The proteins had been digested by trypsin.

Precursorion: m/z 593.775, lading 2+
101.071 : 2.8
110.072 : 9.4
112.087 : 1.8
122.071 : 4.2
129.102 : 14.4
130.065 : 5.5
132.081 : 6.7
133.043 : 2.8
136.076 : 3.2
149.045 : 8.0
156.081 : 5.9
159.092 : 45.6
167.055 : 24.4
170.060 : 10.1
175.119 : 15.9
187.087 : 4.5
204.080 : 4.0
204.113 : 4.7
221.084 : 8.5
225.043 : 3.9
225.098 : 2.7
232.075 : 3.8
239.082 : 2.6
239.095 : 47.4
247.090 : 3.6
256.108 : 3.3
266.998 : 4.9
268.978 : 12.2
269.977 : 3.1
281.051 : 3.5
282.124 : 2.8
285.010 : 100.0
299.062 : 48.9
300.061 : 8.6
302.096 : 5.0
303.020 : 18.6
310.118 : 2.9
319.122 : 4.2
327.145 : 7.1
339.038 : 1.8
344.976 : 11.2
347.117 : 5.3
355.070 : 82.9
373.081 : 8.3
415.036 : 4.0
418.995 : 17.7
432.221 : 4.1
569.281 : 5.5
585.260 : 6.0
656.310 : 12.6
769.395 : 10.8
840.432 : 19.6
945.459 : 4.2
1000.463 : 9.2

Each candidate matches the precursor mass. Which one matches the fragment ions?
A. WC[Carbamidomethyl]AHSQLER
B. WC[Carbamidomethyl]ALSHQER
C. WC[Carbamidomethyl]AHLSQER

Answer: B (WC[Carbamidomethyl]ALSHQER).

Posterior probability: 0.99
Ions assigned:
m/z 101.071: imm Q
m/z 110.072: imm H
m/z 112.087: imm R-NH3
m/z 133.043: imm C(cam)
m/z 159.092: imm W
m/z 175.119: y_1
m/z 319.122: a_2
m/z 347.117: b_2
m/z 432.221: y_3
m/z 569.281: y_4
m/z 585.260: parent-NH3^2+
m/z 656.310: y_5
m/z 769.395: y_6
m/z 840.432: y_7
m/z 1000.463: y_8